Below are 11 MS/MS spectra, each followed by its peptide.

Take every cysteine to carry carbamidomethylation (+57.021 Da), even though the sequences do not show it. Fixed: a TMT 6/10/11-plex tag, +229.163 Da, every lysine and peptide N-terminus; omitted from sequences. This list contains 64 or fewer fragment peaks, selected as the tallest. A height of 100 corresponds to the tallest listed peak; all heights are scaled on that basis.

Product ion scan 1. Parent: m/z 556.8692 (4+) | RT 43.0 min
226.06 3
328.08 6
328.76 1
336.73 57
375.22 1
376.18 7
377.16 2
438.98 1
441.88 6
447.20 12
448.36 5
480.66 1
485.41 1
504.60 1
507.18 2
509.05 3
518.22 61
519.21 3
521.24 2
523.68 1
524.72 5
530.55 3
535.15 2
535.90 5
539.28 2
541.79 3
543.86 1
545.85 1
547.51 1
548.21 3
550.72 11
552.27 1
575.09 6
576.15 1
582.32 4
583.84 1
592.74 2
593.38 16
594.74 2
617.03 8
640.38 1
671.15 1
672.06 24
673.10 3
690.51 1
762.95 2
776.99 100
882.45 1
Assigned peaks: 336.73: y4²⁺, 376.18: y1, 377.16: y1 iso1, 441.88: y6²⁺, 447.20: y2, 448.36: y2 iso1, 518.22: b8³⁺, 521.24: b3²⁺, 541.79: y8²⁺, 550.72: b9³⁺, 575.09: y3, 576.15: y3 iso1, 593.38: b10³⁺, 672.06: b6²⁺ or y4, 776.99: b8²⁺
Best match: KKPTTVPLPQAK [confident]
Modifications: only the fixed ones
Matched intensity: 81%
Taxon: Mus musculus
Residues whose order the peaks leave open: K1-P3, T5-V6, P7-L8

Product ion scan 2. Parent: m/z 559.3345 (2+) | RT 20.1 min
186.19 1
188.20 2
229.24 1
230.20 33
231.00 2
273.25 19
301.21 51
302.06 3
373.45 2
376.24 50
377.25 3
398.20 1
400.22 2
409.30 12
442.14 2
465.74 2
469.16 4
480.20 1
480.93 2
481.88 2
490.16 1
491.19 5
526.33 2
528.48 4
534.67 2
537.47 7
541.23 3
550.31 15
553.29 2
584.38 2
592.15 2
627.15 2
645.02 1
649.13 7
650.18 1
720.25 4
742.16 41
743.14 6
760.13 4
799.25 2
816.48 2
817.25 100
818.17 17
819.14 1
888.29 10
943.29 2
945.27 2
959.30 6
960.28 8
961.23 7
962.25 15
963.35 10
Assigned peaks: 273.25: a1, 301.21: b1, 376.24: y1, 377.25: y1 iso1, 409.30: y6²⁺, 469.16: b3, 491.19: y2, 550.31: precursor-H2O²⁺, 627.15: b5, 649.13: y4, 650.18: y4 iso1, 720.25: y5, 742.16: b6, 743.14: b6 iso1, 799.25: y6-H2O, 817.25: y6, 818.17: y6 iso1
Best match: APAGTDK [confident]
Modifications: only the fixed ones
Matched intensity: 70%
Taxon: Mus musculus
Residues whose order the peaks leave open: G4-T5

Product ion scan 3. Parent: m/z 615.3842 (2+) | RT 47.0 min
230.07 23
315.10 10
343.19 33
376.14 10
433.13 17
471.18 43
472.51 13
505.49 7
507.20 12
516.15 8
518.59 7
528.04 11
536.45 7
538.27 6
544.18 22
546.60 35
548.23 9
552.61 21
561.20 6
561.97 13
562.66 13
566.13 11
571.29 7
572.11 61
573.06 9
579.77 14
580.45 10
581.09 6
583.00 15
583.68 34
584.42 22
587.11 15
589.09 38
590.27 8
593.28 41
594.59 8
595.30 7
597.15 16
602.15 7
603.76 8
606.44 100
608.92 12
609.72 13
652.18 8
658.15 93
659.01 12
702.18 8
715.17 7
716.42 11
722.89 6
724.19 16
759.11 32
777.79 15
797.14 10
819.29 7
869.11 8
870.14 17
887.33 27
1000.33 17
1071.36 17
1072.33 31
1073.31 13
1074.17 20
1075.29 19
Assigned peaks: 315.10: a1, 343.19: b1, 376.14: y1, 433.13: y2, 471.18: b2, 544.18: a3 or y3-NH3, 561.20: y3, 572.11: b3, 573.06: b3 iso1, 606.44: precursor-H2O²⁺, 652.18: b4-NH3, 658.15: y4, 659.01: y4 iso1, 759.11: y5, 797.14: b5, 887.33: y6
Best match: LQTPQGK [confident]
Modifications: only the fixed ones
Matched intensity: 42%
Taxon: Mus musculus
Residues whose order the peaks leave open: none

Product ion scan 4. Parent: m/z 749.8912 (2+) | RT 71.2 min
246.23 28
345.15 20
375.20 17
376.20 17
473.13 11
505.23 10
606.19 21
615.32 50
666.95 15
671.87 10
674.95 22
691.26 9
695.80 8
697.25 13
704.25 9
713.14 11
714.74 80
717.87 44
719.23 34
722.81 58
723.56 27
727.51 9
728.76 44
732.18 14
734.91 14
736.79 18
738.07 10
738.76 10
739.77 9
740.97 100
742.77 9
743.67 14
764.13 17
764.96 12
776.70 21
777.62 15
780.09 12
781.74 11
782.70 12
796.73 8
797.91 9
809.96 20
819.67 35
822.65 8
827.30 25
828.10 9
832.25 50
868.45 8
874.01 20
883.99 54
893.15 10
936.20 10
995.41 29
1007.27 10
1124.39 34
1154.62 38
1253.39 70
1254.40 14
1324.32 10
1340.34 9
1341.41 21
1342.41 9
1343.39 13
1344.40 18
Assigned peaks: 246.23: y2, 345.15: b1, 375.20: y3, 606.19: b3, 666.95: y5, 691.26: a4, 719.23: b4, 740.97: precursor-H2O²⁺, 780.09: y6, 832.25: b5, 893.15: y7, 995.41: b6, 1007.27: y8, 1124.39: b7, 1154.62: y9, 1253.39: b8, 1254.40: b8 iso1
Best match: DFNLLYEEAR [confident]
Modifications: only the fixed ones
Matched intensity: 36%
Taxon: Mus musculus
Residues whose order the peaks leave open: A9-R10

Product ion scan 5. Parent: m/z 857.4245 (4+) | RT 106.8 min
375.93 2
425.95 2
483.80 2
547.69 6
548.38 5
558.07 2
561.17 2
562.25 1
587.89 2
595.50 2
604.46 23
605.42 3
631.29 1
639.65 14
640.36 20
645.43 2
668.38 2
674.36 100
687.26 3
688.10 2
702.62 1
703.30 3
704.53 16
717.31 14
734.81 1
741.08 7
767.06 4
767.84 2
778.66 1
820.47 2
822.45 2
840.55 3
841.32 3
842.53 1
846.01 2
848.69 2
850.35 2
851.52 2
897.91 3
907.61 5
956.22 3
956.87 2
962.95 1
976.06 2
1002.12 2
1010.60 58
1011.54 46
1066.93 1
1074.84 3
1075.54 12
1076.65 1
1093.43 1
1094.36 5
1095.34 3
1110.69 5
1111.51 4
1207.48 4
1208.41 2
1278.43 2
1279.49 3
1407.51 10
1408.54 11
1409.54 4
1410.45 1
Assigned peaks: 587.89: y8²⁺, 604.46: b9²⁺, 639.65: b10²⁺, 674.36: y15³⁺, 687.26: b5, 704.53: b11²⁺, 717.31: y16³⁺, 767.06: y11²⁺, 840.55: y12²⁺, 897.91: y13²⁺, 1010.60: y15²⁺, 1074.84: y16²⁺, 1094.36: b8, 1095.34: b8 iso1, 1110.69: y17²⁺, 1207.48: b9, 1208.41: b9 iso1, 1278.43: b10, 1407.51: b11, 1408.54: b11 iso1
Best match: DAAAEYDELAEPQDFQDDPDIVAFRK [confident]
Modifications: only the fixed ones
Matched intensity: 63%
Taxon: Mus musculus
Residues whose order the peaks leave open: D1-E5, Y6-E8, P12-Q13, Q16-D18, P19-K26

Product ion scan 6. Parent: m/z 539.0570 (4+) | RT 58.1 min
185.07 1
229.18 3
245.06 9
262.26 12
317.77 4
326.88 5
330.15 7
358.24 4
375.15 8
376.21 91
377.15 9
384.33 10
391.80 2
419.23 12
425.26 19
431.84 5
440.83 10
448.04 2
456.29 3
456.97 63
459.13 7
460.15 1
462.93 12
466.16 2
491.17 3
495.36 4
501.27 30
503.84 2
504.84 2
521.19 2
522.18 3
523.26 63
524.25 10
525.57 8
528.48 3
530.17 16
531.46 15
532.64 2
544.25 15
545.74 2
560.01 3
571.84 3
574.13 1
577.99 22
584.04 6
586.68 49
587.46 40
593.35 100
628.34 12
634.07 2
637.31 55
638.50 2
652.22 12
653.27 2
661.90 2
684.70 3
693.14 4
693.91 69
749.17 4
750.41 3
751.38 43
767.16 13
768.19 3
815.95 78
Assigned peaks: 262.26: y2²⁺, 358.24: y1-H2O, 376.21: y1, 377.15: y1 iso1, 384.33: y4²⁺, 440.83: y5²⁺, 491.17: y6²⁺, 523.26: y2, 524.25: y2 iso1, 530.17: b5²⁺, 577.99: b6-H2O²⁺, 586.68: b6²⁺, 628.34: b7-H2O²⁺, 637.31: b7²⁺, 652.22: y3, 653.27: y3 iso1, 693.91: b8²⁺, 751.38: b9²⁺, 767.16: y4, 768.19: y4 iso1, 815.95: b10²⁺
Best match: NKDDQITLDEFK [confident]
Modifications: only the fixed ones
Matched intensity: 58%
Taxon: Mus musculus
Residues whose order the peaks leave open: N1-Q5

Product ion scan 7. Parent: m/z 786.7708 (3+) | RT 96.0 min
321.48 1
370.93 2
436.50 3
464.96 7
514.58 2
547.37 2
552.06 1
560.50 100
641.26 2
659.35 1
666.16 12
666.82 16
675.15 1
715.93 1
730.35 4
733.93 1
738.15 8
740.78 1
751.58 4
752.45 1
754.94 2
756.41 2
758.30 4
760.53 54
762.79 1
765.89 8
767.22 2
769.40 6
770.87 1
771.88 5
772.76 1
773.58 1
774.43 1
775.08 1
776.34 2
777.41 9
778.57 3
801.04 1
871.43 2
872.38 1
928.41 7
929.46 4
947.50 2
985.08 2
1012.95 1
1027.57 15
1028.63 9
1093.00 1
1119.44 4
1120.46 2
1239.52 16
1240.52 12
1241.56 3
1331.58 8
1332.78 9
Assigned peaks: 560.50: y10²⁺, 666.82: y12²⁺, 730.35: a5, 758.30: b5, 928.41: b7, 929.46: b7 iso1, 1027.57: b8, 1028.63: b8 iso1, 1119.44: y10, 1120.46: y10 iso1, 1239.52: b10, 1240.52: b10 iso1, 1331.58: y12
Best match: TQVTVLGVPDPPGNLHLSER [probable]
Modifications: only the fixed ones
Matched intensity: 54%
Taxon: Mus musculus
Residues whose order the peaks leave open: T1-V5, L6-G7, P9-D10, P11-R20

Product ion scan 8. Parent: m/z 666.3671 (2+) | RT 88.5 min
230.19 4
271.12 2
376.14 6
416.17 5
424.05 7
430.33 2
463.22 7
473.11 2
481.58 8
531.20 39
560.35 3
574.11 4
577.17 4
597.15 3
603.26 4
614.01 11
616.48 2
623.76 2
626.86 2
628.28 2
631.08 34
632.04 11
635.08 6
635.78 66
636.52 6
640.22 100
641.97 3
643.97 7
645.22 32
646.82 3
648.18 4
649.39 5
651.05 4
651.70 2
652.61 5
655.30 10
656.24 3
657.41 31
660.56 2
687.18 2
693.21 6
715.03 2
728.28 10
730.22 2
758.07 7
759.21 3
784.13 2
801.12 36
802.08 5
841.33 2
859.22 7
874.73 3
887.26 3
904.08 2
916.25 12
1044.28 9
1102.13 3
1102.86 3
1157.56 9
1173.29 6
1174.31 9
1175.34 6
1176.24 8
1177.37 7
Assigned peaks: 473.11: y4, 531.20: b2, 574.11: y5, 645.22: b3, 657.41: precursor-H2O²⁺, 687.18: y6, 730.22: a4, 758.07: b4, 759.21: b4 iso1, 784.13: y7-NH3, 801.12: y7, 802.08: y7 iso1, 841.33: b5-H2O, 859.22: b5, 916.25: y8 or b6, 1044.28: b7, 1157.56: b8
Best match: WDNLTGQLR [confident]
Modifications: only the fixed ones
Matched intensity: 33%
Taxon: Mus musculus
Residues whose order the peaks leave open: W1-D2, G6-Q7

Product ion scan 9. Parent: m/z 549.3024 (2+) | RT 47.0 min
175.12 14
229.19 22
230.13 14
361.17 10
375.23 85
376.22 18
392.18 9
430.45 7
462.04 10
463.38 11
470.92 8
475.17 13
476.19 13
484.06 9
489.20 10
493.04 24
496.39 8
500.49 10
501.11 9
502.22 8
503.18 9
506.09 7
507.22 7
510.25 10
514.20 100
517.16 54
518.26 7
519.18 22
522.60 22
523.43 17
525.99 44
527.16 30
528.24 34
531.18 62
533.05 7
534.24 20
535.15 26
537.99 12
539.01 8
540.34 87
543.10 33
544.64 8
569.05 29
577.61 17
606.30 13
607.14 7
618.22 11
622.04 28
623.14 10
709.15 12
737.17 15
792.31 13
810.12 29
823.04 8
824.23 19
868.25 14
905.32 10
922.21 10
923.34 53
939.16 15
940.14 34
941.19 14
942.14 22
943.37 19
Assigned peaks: 175.12: y1, 361.17: b1, 475.17: b2, 540.34: precursor-H2O²⁺, 622.04: b3, 709.15: b4, 737.17: y6, 792.31: b5-H2O, 810.12: b5, 905.32: b6-H2O, 923.34: b6
Best match: MNFSTLR [confident]
Modifications: only the fixed ones
Matched intensity: 21%
Taxon: Mus musculus
Residues whose order the peaks leave open: none

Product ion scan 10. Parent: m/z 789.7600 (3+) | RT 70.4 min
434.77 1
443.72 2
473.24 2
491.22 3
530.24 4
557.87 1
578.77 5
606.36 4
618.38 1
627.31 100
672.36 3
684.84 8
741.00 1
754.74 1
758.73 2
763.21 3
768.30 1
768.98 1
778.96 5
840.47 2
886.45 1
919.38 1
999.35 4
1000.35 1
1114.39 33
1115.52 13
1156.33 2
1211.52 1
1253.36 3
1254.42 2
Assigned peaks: 473.24: y2, 578.77: y9²⁺, 606.36: b9²⁺, 627.31: y10²⁺, 672.36: b4, 684.84: y11²⁺, 840.47: b13²⁺, 999.35: b7, 1000.35: b7 iso1, 1114.39: b8, 1115.52: b8 iso1, 1211.52: b9, 1253.36: y10, 1254.42: y10 iso1
Best match: ELAEITLDPPPNCSAGPK [probable]
Modifications: only the fixed ones
Matched intensity: 85%
Residues whose order the peaks leave open: E1-E4, I5-L7, P10-C13, S14-G16, P17-K18

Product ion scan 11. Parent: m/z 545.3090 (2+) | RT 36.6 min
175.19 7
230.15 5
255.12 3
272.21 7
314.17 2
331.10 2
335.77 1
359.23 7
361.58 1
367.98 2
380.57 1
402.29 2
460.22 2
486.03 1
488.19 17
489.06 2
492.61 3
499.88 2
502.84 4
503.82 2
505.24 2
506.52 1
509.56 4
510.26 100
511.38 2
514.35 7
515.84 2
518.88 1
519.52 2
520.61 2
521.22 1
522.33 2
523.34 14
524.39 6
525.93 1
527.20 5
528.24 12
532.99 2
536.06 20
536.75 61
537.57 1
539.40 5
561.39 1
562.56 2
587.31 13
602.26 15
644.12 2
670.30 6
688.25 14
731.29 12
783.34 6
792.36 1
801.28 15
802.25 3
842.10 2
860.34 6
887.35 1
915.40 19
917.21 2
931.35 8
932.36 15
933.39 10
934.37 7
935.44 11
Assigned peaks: 359.23: b1, 460.22: a2, 488.19: b2, 489.06: b2 iso1, 536.06: precursor-H2O²⁺, 587.31: b3, 602.26: y5, 670.30: b4-H2O, 688.25: b4, 731.29: y6, 783.34: b5-H2O, 801.28: b5, 802.25: b5 iso1, 915.40: b6
Best match: EEVTINR [confident]
Modifications: only the fixed ones
Matched intensity: 30%
Taxon: Mus musculus
Residues whose order the peaks leave open: none

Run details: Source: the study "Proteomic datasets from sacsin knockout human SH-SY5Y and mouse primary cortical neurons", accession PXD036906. The biological source of the sample is Mus musculus. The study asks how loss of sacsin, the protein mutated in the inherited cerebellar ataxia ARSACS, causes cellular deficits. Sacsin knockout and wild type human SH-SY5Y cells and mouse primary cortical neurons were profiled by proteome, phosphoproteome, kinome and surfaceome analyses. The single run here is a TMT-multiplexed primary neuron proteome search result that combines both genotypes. The digest was prepared with trypsin. Fragmentation was carried out by CID. The fragment scans are low resolution (about ±0.5 m/z).